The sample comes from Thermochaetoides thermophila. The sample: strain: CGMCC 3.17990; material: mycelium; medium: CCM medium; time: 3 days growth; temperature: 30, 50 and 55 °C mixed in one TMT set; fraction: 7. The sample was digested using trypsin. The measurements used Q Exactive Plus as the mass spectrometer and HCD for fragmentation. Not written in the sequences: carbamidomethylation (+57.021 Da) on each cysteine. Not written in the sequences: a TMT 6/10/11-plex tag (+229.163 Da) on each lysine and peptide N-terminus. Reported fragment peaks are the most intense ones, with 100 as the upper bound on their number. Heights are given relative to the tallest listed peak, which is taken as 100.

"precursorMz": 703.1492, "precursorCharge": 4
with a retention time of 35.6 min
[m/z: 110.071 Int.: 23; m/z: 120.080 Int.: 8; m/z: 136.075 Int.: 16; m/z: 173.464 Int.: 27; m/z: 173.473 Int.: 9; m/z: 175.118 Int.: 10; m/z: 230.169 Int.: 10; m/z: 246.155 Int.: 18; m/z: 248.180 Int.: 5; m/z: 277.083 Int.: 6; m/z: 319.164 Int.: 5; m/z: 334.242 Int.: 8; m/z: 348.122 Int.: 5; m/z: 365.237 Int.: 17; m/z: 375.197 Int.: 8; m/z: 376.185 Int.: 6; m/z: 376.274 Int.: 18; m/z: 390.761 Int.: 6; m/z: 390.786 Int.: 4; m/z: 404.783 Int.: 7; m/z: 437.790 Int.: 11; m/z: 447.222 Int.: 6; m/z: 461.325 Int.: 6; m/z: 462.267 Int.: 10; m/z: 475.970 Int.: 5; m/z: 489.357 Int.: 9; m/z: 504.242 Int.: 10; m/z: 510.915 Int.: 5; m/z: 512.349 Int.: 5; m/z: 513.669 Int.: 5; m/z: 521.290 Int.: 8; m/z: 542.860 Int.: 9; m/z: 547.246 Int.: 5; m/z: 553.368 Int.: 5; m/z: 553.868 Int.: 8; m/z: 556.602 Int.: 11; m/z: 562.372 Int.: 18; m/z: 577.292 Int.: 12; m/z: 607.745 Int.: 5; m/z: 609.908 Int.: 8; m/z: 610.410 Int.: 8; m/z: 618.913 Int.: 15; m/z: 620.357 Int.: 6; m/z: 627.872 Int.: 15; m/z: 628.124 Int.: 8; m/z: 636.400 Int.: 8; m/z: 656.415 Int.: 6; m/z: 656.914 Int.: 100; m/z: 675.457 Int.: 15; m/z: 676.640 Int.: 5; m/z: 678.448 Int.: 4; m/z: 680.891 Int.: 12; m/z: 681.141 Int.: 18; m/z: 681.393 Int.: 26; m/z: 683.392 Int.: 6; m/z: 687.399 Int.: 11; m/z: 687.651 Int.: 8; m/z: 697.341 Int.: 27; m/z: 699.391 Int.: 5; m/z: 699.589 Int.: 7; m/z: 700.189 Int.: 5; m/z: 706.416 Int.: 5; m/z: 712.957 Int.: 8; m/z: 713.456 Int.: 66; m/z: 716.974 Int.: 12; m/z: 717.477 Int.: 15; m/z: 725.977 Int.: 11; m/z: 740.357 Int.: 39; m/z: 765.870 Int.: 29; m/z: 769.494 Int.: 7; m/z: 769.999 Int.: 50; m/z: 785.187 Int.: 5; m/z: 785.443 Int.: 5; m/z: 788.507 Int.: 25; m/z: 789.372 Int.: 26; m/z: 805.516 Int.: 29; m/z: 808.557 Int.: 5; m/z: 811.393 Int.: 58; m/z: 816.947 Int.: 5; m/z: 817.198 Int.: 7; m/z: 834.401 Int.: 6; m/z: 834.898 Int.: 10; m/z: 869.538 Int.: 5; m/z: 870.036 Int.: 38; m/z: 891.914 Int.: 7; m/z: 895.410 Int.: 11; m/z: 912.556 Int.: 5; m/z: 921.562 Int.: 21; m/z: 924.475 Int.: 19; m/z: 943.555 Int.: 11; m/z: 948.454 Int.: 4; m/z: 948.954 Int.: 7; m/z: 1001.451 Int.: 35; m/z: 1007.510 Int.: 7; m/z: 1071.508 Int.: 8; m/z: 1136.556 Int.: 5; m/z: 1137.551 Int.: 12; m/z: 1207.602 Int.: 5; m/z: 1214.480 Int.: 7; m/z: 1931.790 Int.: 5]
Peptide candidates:
1. TVSKPILDILAEM(ox)IAYDSSLR, probability 99%
Mods: oxidation on M13 | Error: -1.3 ppm | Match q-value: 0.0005 | Neutral mass: 2808.568 Da
Fragment ions: 136.075 imm Y; 175.118 y1; 230.169 whole tag; 348.122 int(AEM(ox)); 437.790 b4++; 462.267 y4; 542.860 b6++; 577.292 y5; 656.914 b8++; 713.456 b9++; 740.357 y6; 769.999 b10++; 805.516 b11++; 811.393 y7; 870.036 b12++; 924.475 y8; 943.555 b13++; 1007.510 y9-CH4SO; 1071.508 y9; 1136.556 y10-CH4SO